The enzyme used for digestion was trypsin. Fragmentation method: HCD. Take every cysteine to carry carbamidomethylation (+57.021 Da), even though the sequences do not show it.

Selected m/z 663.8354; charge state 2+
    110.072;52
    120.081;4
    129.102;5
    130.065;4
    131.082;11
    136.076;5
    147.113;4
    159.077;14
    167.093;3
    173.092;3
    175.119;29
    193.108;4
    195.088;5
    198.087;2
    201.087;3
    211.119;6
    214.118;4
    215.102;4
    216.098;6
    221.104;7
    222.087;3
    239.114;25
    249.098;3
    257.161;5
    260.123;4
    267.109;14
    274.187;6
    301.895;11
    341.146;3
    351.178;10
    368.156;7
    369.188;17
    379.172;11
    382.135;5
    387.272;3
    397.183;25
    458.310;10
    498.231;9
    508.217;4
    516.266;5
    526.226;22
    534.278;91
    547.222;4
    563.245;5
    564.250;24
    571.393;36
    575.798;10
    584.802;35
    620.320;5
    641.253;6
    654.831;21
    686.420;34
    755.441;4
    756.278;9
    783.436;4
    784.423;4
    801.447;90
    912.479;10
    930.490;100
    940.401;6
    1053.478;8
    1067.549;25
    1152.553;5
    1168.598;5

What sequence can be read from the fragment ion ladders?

The uncharged mass of the precursor at m/z 663.8354 (2+) is 1325.656 Da.

y ladder as read from the C-terminus, with water plus a proton (19.018) as the base:
y1 175.119: +156.101 = R
y2 274.187: +99.068 = V
y3 387.272: +113.085 = L/I
y4 458.310: +71.038 = A
y5 571.393: +113.083 = L/I
y6 686.420: +115.027 = D
y7 801.447: +115.027 = a mass that would fit D
y8 930.490: +129.043 = E
y9 1067.549: +137.059 = H
y10 1168.598: +101.049 = T
Step from the last y ion to MH+: 158.07 = a gap consistent with A + S, or G + T

b fragments, read from the N-terminus, starting with one proton (1.007):
b2 159.077: +158.070 = a gap consistent with A + S, or G + T
b3 260.123: +101.046 = T
b4 397.183: +137.060 = H
b5 526.226: +129.043 = E
b6 641.253: +115.027 = a mass that would fit D
b7 756.278: +115.025 = D
b9 940.401: +184.123 = a gap consistent with A + L/I
b10 1053.478: +113.077 = L/I
b11 1152.553: +99.075 = V
From: last b ion; to: whole peptide (MH+ - H2O); difference: 156.10 = R

Putting the steps together: <158.070>THE<115.027>DLALVR. This is not a full sequence. Each L may be isoleucine.

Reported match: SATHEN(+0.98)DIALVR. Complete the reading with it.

The gap of 158.070 is SA, calculated 158.069.
The gap of 115.027 is N(+0.98), calculated 115.027.
Whole peptide: calculated 1325.658 Da, measured 1325.656.

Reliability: 0.99
Fragment ions:
imm(H) 110.072
a(2)+ 131.082
b(2)+ 159.077
internal AT 173.092
y(1)+ 175.119
internal TH-CO 211.119
internal TH-H2O 221.104
internal TH 239.114
internal HE-H2O 249.098
y(2)-NH3+ 257.161
b(3)+ 260.123
internal HE 267.109
y(2)+ 274.187
internal THE 368.156
a(4)+ 369.188
b(4)-H2O+ 379.172
internal HEN(+0.98) 382.135
y(3)+ 387.272
b(4)+ 397.183
y(4)+ 458.310
a(5)+ 498.231
b(5)-H2O+ 508.217
b(5)+ 526.226
y(9)++ 534.278
y(5)+ 571.393
y(10)-H2O++ 575.798
y(10)++ 584.802
y(11)++ 620.320
b(6)+ 641.253
p-H2O++ 654.831
y(6)+ 686.420
b(7)+ 756.278
y(7)-H2O+ 783.436
y(7)-NH3+ 784.423
y(7)+ 801.447
y(8)-H2O+ 912.479
y(8)+ 930.490
b(9)+ 940.401
b(10)+ 1053.478
y(9)+ 1067.549
b(11)+ 1152.553
y(10)+ 1168.598